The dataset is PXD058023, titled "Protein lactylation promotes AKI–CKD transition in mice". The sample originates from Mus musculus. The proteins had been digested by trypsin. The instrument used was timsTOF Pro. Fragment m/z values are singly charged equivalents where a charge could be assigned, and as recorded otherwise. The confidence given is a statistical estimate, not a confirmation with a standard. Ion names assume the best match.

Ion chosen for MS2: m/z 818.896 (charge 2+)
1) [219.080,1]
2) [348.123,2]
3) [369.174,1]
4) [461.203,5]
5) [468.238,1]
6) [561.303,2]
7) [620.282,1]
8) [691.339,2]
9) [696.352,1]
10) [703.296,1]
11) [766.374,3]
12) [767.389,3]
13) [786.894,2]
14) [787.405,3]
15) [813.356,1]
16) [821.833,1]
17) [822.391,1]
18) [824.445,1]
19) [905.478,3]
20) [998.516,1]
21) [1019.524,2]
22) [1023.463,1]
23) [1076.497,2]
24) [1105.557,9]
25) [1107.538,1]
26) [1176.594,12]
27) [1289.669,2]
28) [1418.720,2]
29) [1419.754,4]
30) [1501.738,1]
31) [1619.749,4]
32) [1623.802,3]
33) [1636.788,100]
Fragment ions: {"561.30": "y(4)", "1105.56": "y(8)", "1176.59": "y(9)", "1289.67": "y(10)", "1418.72": "y(11)", "219.08": "b(2)", "348.12": "b(3)", "461.20": "b(4)", "1076.50": "b(9)", "1636.79": "parent"}
Best match: M[Oxidation]AELASNK[hydroxyisobutyryl]EWLDK
Conf.: low, 40%
Not ruled out: none of these - low, 60%
Neutral mass: 1635.777 Da